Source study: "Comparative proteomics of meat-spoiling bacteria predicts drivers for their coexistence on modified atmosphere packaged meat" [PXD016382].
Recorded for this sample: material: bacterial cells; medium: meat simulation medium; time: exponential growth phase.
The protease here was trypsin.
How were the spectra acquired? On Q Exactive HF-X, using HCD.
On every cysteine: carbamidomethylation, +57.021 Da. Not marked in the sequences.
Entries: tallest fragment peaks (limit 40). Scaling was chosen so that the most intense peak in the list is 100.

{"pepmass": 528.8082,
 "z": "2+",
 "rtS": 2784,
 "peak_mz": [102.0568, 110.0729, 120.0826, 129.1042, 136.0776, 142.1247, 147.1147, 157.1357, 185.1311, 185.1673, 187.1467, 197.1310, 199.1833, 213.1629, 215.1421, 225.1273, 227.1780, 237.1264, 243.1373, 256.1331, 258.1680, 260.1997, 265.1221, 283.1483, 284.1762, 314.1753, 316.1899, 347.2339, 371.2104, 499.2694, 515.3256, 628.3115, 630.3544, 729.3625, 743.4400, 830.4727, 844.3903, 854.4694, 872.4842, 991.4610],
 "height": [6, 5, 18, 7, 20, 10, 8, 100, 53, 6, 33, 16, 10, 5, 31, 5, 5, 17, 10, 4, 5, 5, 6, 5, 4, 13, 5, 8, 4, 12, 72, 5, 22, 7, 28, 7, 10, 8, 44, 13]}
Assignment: ALEIDPASIK
Reliability: near certain, 99%
Mods: none
Chemical formula: C47H81N11O16
Calculated mass: 1055.5863 Da
Precursor error: +14.7 ppm
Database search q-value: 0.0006
Order not shown by the fragments: A1-L2, P6-A7
Peak assignments: 102.0568 immonium E; 129.1042 y1-H2O; 147.1147 y1; 157.1357 a2; 185.1311 b2; 215.1421 int LE-CO; 225.1273 int LE-H2O; 243.1373 int LE; 256.1331 int PAS; 258.1680 y5²⁺; 260.1997 y2; 314.1753 b3; 347.2339 y3; 515.3256 y5; 630.3544 y6; 743.4400 y7; 854.4694 y8-H2O; 872.4842 y8